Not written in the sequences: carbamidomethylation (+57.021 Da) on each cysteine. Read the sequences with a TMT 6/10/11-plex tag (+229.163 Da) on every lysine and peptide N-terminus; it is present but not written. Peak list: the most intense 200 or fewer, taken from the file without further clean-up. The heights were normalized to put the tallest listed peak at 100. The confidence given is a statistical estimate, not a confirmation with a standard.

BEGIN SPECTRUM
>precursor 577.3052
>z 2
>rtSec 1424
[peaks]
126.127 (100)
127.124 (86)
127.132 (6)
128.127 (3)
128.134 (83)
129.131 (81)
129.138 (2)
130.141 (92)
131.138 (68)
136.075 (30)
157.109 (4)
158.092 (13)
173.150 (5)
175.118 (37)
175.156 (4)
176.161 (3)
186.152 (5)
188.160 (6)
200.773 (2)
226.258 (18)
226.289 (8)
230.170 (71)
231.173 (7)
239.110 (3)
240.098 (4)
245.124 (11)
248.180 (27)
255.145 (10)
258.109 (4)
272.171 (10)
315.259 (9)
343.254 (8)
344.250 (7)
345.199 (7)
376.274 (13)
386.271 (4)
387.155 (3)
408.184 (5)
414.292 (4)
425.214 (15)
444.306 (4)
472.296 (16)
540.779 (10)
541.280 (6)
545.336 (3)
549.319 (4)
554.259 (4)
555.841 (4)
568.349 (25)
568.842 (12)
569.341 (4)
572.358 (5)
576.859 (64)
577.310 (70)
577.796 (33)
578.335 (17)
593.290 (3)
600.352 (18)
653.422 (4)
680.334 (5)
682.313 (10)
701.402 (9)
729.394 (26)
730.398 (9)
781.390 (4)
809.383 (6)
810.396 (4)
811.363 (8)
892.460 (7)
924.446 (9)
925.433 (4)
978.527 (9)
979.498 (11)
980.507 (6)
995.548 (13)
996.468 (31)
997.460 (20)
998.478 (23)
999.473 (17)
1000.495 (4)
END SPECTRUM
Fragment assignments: y1 +R 175.118, y3 +YS 425.214, y4 +E 554.259, y5 +Q 682.313, y6 +E 811.363, b1 +L 343.254, b2 +E 472.296, b3 +Q 600.352, b4 +E 729.394, b5 +Y 892.460, b6 +S 979.498, y1-H2O 157.109, y1-NH3 158.092, y2-NH3 245.124, y3-NH3 408.184, a1 315.259, a2 444.306, a3 572.358, a4 701.402, parent²⁺ 577.310, imm. Y 136.075, whole tag 230.170, tag reporter 126.127, tag reporter 127.124, tag reporter 127.132, tag reporter 128.127, tag reporter 128.134, tag reporter 129.131, tag reporter 129.138, tag reporter 130.141, tag reporter 131.138, whole tag isotope 231.173, b4 isotope 730.398, b6 isotope 980.507
Top hit: LEQEYSR
Estimated confidence: 0.99
Mods: only the fixed ones
Theoretical neutral mass: 1152.5978 Da
Bond coverage: 6 of 6
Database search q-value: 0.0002
Protein: Disks large homolog 5 (DLG5, Q8TDM6)
Location: 1876-1882
Protein's organism: Homo sapiens
Neutral mass: 1152.596 Da

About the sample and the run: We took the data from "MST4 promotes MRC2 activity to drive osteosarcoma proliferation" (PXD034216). The sample derives from Homo sapiens. Sample details: strain: SaOS-2; material: osteosarcoma cells; tmt mix: MST4 overexpression and empty vector control, three replicates each. enzyme=trypsin. Acquisition details: instrument Orbitrap Fusion, fragmentation HCD.